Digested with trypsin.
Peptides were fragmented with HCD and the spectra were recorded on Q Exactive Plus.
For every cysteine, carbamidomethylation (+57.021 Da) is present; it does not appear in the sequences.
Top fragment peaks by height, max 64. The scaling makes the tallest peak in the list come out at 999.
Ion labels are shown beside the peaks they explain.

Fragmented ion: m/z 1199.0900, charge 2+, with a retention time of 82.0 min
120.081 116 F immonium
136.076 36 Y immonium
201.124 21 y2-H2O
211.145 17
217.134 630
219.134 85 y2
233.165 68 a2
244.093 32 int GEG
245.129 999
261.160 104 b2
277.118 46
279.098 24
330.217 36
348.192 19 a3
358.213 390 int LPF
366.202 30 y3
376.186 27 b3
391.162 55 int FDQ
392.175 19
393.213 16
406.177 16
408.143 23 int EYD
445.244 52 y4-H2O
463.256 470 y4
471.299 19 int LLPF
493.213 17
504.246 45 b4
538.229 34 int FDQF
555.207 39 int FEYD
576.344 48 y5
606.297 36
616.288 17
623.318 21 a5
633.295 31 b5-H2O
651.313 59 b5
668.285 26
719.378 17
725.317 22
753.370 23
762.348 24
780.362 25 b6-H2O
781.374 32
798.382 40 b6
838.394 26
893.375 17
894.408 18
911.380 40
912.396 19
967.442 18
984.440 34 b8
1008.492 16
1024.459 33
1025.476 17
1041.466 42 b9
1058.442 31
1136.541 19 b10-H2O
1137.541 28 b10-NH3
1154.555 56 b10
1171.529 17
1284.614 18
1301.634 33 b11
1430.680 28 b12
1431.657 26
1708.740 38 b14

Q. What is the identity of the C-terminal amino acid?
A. The residue is serine (S).

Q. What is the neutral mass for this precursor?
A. The calculation (m/z − 1.00728) × 2 returns 2396.165 Da.

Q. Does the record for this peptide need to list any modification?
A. Nope.

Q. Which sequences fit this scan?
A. LFDQFFGEGLFEYDLLPFLS, very strong, 99%

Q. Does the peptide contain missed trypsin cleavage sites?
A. None were missed.

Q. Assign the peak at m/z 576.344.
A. m/z 576.344 is due to y5, that is, the last 5 residues (LPFLS), charge 1+.

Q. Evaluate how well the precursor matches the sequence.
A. The calculated m/z comes out at 1199.0881, for an error of +1.6 ppm.